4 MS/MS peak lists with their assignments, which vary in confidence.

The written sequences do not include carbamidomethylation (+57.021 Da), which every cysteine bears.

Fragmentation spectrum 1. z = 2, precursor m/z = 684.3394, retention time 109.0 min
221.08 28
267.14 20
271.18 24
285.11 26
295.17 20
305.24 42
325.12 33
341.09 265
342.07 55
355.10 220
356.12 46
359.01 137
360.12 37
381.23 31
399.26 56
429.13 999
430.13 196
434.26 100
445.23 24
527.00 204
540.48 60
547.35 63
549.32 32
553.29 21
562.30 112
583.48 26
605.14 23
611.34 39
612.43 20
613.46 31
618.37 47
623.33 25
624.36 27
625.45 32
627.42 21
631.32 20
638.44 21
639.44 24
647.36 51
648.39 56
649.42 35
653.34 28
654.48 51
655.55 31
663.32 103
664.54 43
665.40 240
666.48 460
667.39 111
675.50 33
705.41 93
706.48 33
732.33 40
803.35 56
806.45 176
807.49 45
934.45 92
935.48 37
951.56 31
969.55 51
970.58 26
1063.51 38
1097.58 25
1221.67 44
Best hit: [Formyl]-LEQYTSAIEGTK [85%]
Calculated monoisotopic mass: 1366.6616 Da; Bond coverage: 9 of 11; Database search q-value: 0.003
Matched peaks: b2 at 271.18; y3 at 305.24; b3-H2O at 381.23; b3 at 399.26; y4 at 434.26; y5 at 547.35; y10 2+ at 549.32; b4 at 562.30; y6 at 618.37; b5 at 663.32; precursor-H2O 2+ at 675.50; y7 at 705.41; y7 isotope at 706.48; b6-H2O at 732.33; b7-H2O at 803.35; y8 at 806.45; y8 isotope at 807.49; b8 at 934.45; b8 isotope at 935.48; y9-H2O at 951.56; y9 at 969.55; y9 isotope at 970.58; b9 at 1063.51; y10 at 1097.58; b11 at 1221.67

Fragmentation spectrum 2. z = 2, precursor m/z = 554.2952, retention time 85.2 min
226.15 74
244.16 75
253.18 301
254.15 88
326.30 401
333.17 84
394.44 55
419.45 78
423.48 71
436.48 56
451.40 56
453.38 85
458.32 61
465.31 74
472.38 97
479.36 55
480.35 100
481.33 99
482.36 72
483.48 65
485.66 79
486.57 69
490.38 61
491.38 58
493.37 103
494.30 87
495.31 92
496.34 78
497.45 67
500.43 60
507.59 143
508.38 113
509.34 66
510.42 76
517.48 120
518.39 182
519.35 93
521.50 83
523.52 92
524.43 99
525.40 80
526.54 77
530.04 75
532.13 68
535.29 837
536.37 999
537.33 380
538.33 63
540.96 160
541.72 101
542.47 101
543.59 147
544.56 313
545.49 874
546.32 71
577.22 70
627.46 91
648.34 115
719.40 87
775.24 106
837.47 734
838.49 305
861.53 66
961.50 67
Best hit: [Formyl]-NKPLFFADK [75%] / NK[Formyl]PLFFADK [5%]
The site of the modification is ambiguous.
Matched peaks for the leading candidate: y2-H2O at 244.16; b2-H2O at 253.18; y3 at 333.17; y7 2+ at 419.45; y4 at 480.35; precursor-H2O 2+ at 545.49; y5 at 627.46; y7 at 837.47; y7 isotope at 838.49; b8 at 961.50

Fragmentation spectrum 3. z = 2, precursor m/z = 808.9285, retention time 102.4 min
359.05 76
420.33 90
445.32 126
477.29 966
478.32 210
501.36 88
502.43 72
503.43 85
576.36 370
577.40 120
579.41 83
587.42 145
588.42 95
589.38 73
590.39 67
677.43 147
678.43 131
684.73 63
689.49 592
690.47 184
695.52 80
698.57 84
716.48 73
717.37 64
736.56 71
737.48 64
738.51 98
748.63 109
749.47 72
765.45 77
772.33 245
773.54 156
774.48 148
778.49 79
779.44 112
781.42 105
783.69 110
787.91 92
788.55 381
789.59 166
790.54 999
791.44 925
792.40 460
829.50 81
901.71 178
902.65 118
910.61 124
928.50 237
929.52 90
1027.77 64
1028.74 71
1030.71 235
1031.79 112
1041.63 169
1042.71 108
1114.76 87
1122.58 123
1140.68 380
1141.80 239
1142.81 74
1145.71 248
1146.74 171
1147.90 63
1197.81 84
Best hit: KS[Formyl]DIDEIVLVGGSTR [40%] / K[Formyl]SDIDEIVLVGGSTR [25%] / [Formyl]-KSDIDEIVLVGGSTR [20%]
The site of the modification is ambiguous.
Matched peaks for the leading candidate: y4 at 420.33; y5 at 477.29; y5 isotope at 478.32; y6 at 576.36; y6 isotope at 577.40; b5 at 587.42; y7 at 689.49; y7 isotope at 690.47; b6 at 716.48; y8 at 788.55; y8 isotope at 789.59; b7 at 829.50; y9 at 901.71; y9 isotope at 902.65; b8-H2O at 910.61; b8 at 928.50; b8 isotope at 929.52; y10 at 1030.71; y10 isotope at 1031.79; b9 at 1041.63; b9 isotope at 1042.71; b10-H2O at 1122.58; b10 at 1140.68; b10 isotope at 1141.80; y11 at 1145.71; y11 isotope at 1146.74; b11 at 1197.81

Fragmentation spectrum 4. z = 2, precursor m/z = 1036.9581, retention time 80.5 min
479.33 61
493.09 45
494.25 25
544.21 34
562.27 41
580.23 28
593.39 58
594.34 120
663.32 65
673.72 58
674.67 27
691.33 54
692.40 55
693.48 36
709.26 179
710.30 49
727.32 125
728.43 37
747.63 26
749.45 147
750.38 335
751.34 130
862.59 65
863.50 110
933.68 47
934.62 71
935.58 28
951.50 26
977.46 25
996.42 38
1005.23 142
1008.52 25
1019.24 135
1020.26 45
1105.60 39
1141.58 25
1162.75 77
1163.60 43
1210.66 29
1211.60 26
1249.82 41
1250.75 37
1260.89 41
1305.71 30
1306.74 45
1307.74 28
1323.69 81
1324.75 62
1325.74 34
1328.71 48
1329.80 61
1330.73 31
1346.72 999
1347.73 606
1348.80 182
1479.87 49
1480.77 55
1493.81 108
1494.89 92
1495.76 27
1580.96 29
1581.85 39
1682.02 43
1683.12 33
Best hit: M[Oxidation]EDTSFPSGGN[Deamidated]AIGVNSASSK [60%] / M[Oxidation]EDTSFPSGGNAIGVN[Deamidated]SASSK [25%]
The site of the modification is ambiguous.
Matched peaks for the leading candidate: y5 at 479.33; b5-H2O at 562.27; b5 at 580.23; y6 at 593.39; y7 at 692.40; b6-H2O at 709.26; b6 at 727.32; b6 isotope at 728.43; y16 2+ at 747.63; y8 at 749.45; y9 at 862.59; y10 at 933.68; y12 at 1105.60; y13 at 1162.75; y13 isotope at 1163.60; y14 at 1249.82; y14 isotope at 1250.75; b13-H2O at 1306.74; y15-H2O at 1328.71; y15-NH3 at 1329.80; y15-NH3 isotope at 1330.73; y15 at 1346.72; y15 isotope at 1347.73; b15 at 1480.77; y16 at 1493.81; y16 isotope at 1494.89; y17 at 1580.96

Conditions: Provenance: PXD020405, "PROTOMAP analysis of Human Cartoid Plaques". The biological material was derived from Homo sapiens. The proteins had been digested by trypsin. Spectra were acquired by CID fragmentation. The fragment scans are low resolution (about ±0.5 m/z).